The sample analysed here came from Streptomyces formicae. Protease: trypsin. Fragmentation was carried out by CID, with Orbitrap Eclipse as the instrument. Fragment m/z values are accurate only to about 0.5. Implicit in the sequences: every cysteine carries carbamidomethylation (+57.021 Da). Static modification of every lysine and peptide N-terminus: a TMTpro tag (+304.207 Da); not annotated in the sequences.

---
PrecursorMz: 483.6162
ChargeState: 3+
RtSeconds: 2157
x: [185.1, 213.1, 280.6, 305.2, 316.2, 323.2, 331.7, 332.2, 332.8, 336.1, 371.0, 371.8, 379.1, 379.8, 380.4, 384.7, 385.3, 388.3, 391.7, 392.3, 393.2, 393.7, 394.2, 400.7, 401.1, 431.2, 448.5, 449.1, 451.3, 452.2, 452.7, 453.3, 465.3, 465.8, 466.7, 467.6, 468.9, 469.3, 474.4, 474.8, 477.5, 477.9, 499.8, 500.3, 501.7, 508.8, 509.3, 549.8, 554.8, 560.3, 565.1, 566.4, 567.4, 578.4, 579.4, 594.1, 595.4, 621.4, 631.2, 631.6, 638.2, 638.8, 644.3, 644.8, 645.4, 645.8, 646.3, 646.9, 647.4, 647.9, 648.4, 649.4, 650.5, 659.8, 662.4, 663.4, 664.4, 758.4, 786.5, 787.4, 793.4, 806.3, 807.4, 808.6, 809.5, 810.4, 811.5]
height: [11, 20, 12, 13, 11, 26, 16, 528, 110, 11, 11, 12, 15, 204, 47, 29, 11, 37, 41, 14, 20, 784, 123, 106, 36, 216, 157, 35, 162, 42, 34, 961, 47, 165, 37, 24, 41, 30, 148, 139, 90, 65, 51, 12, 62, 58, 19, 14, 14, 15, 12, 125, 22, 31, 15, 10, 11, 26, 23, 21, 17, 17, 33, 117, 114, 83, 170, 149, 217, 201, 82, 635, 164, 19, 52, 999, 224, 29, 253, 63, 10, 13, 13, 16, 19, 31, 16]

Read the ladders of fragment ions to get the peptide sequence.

Since the precursor at m/z 483.6162 has charge 3+, its neutral mass is 1447.827 Da.

y-ion ladder, read starting at the C-terminus, from H2O plus a proton (19.018):
y1 451.3: +432.3 = K(+304.21)
y2 566.4: +115.1 = D
y3 663.4: +97.0 = P
Delta mass, final y ion to intact peptide (MH+): 785.4 = a stretch of undetermined residues

b series, read from the N-terminus, starting from a proton (1.007):
b? 578.4: +577.4 = a gap (could be C(+57.02) + L/I, or S + W, after taking off the terminal +304.21, in either order)
b? 649.4: +71.0 = A
b? 786.5: +137.1 = H
Step from the final b ion to the whole peptide (MH+ - H2O): 644.3 = a stretch of undetermined residues

Reading, N- to C-terminus: <577.4>AHPDK (unresolved stretches are given as masses).

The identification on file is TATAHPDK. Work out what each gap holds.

577.4 Da is (+304.21)-TAT, whose residues add up to 577.340.
Whole peptide: calculated 1447.828 Da, measured 1447.827.

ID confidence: 0.99
Fragment matches: {"y3²⁺": 332.2, "b5²⁺": 393.7, "y4²⁺": 400.7, "y1": 451.3, "y1 isotope": 452.2, "b7²⁺": 499.8, "y2": 566.4, "y2 isotope": 567.4, "b3": 578.4, "b3 isotope": 579.4, "y3-H2O": 645.4, "y3-NH3": 646.3, "b4": 649.4, "b4 isotope": 650.5, "y3": 663.4, "y3 isotope": 664.4, "b5": 786.5, "b5 isotope": 787.4}